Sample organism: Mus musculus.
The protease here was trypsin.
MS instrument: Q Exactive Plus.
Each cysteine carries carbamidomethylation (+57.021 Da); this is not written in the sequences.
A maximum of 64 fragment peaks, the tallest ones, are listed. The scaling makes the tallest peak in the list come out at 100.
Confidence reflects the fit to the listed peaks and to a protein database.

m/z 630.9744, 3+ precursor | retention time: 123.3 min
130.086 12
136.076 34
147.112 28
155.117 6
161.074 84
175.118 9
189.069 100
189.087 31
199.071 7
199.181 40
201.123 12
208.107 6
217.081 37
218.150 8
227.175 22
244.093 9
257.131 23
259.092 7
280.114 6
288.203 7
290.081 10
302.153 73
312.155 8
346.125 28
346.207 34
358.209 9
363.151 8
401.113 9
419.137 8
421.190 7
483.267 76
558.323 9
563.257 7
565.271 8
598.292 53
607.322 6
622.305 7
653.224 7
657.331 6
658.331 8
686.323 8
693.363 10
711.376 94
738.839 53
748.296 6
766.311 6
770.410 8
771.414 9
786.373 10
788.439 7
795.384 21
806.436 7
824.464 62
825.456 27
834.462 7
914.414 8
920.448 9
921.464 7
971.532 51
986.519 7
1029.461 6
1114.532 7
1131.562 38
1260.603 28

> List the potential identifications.
1. GMLLSEECFILDHGAAK - 99%

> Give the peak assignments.
  130.086 y1-NH3
  147.112 y1
  161.074 a2
  189.069 b2
  189.087 int(SE-CO)
  199.071 int(SE-H2O)
  199.181 int(LL-CO)
  201.123 y2-NH3
  217.081 int(SE)
  218.150 y2
  227.175 int(LL)
  259.092 int(EE)
  290.081 int(EC)
  302.153 b3
  346.125 int(SEE)
  346.207 y4
  421.190 int(CFI)
  483.267 y5
  598.292 y6
  686.323 y12-H2O^2
  693.363 y7-H2O
  711.376 y7
  738.839 y13^2
  786.373 y14-H2O^2
  795.384 y14^2
  824.464 y8
  971.532 y9
  1114.532 y10-NH3
  1131.562 y10
  1260.603 y11

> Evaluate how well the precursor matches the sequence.
The m/z calculates to 630.9745, so the error is -0.1 ppm.